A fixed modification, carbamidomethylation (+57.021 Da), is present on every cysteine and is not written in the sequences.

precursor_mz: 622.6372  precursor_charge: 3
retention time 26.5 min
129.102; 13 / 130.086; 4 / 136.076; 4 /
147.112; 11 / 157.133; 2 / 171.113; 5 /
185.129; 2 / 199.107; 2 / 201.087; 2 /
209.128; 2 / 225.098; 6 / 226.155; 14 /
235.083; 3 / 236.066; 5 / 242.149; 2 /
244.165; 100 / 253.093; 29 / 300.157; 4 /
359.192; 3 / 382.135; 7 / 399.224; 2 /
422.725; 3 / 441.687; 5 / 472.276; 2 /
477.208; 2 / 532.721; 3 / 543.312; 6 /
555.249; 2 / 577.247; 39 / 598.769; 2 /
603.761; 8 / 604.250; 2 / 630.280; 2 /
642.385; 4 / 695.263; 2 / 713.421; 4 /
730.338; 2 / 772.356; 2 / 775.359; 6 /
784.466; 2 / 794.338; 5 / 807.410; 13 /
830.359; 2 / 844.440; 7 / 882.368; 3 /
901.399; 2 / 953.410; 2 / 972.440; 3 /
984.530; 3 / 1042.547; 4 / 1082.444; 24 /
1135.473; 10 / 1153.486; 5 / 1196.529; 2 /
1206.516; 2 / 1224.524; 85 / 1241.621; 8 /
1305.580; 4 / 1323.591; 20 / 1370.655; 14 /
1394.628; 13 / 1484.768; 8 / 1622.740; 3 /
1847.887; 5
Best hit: DHESARADAEAAVAIDPK (confident, 99%)
Theoretical neutral mass: 1864.8915 Da
Mass error: -0.9 ppm
Protein match: SGTA homodimerisation domain-containing protein (SMACR_03770, A0A8S8ZHQ7)
Organism: Sordaria macrospora
Peak annotations:
147.112	y1
244.165	y2
359.192	y3
472.276	y4
543.312	y5
642.385	y6
713.421	y7
984.530	y10
1484.768	y15
807.410	y16++
253.093	b2
382.135	b3
882.368	b8
441.687	b8++
953.410	b9
477.208	b9++
1082.444	b10
1153.486	b11
577.247	b11++
1224.524	b12
1323.591	b13
1394.628	b14
1622.740	b16
129.102	y1-H2O
130.086	y1-NH3
226.155	y2-H2O
235.083	b2-H2O
532.721	b10-H2O++
1135.473	b11-H2O
1206.516	b12-H2O
603.761	b12-H2O++
604.250	b12-NH3++
1305.580	b13-H2O
225.098	a2
1196.529	a12
157.133	internal-AI-CO
171.113	internal-AV
185.129	internal-AI
201.087	internal-AE
242.149	internal-AAV
300.157	internal-AID
399.224	internal-VAID

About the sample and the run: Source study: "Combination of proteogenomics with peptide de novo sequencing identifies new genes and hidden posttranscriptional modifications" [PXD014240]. Species of origin: Sordaria macrospora. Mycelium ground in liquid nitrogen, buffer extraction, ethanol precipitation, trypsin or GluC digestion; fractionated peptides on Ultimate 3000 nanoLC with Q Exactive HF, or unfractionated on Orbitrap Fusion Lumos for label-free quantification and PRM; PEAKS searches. Experimental condition: strain: R19027 (wild type); genotype: wild type; genome: PRJNA391581; material: mycelium; time: 7 days; medium: BMM liquid medium; method: trypsin digestion, pH 8. Proteins were digested with trypsin.